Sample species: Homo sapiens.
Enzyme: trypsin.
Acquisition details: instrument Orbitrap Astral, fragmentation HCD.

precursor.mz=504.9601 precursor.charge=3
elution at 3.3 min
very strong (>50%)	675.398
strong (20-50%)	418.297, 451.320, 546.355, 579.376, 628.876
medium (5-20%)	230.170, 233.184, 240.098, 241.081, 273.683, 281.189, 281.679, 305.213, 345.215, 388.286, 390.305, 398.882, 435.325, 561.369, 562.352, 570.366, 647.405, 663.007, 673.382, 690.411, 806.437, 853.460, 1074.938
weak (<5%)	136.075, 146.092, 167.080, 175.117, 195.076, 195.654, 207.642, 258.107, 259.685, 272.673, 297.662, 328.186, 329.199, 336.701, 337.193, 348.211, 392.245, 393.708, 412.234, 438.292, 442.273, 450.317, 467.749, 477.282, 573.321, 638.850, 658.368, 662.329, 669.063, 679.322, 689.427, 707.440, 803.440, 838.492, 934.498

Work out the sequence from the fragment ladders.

The precursor has m/z 504.9601 and charge 3+, which gives a neutral mass of 1511.858 Da.

y series from the C-terminal end, starting value H2O + H+ (19.018):
y1 451.320: +432.302 = K(+304.21)
y2 579.376: +128.056 = Q
y3 707.440: +128.064 = Q
Last y ion to whole peptide (MH+): 805.43 = a gap (residues unknown)

b series, N-terminal end first, starting from the mass of a proton (1.007):
b1 418.297: +417.290 = L/I with the terminal +304.21
b2 546.355: +128.058 = Q
b3 675.398: +129.043 = E
b4 806.437: +131.039 = M
b5 934.498: +128.061 = Q
Subtract the last b ion from the whole peptide (MH+, less water): 560.36 = tentatively K(+304.21) + Q, order unknown

Peptide matched to the spectrum: (tmtpro)-IQEMQQK(tmtpro), computed mass 1511.863 Da. Note that the steps do not separate L from I.

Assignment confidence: 99%
Peak assignments: 240.098 is int QE-H2O | 258.107 is int QE | 281.679 is y2-NH3 2+ | 305.213 is whole tag | 390.305 is a1 | 418.297 is b1 | 451.320 is y1 | 546.355 is b2 | 561.369 is y2-H2O | 562.352 is y2-NH3 | 579.376 is y2 | 647.405 is a3 | 658.368 is b3-NH3 | 675.398 is b3 | 689.427 is y3-H2O | 690.411 is y3-NH3 | 707.440 is y3 | 806.437 is b4 | 934.498 is b5